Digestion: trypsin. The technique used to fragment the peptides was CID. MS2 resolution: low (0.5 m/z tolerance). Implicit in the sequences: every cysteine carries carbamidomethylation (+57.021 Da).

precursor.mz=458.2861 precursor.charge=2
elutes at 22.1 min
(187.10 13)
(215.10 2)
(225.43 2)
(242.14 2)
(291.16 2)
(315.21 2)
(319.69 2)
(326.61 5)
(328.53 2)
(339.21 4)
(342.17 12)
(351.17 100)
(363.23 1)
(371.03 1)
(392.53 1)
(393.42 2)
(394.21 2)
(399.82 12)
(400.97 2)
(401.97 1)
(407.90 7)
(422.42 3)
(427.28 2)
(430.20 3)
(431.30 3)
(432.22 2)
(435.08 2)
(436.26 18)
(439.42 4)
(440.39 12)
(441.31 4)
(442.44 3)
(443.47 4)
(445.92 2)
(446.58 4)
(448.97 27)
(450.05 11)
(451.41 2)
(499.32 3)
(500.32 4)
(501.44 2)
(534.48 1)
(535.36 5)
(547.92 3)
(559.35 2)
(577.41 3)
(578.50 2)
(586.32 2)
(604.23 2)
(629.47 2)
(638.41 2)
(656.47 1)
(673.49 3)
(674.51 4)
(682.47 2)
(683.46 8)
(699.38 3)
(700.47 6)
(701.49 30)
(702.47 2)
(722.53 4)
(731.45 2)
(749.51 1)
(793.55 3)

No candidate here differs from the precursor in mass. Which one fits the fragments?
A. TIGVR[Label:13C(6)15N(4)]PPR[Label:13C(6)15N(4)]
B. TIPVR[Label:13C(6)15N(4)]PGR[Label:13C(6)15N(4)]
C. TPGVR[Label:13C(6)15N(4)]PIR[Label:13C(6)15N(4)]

B; TIPVR[Label:13C(6)15N(4)]PGR[Label:13C(6)15N(4)]. A count of matched b and y ions gives 6 for A, 10 for B and 2 for C.

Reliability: 0.99
Assignments: y3 = 339.21 | y6 = 701.49 | y6 2+ = 351.17 | y7 2+ = 407.90 | b2 = 215.10 | b5 = 577.41 | b6 = 674.51 | y6-H2O = 683.46 | a2 = 187.10 | y6 M+1 = 702.47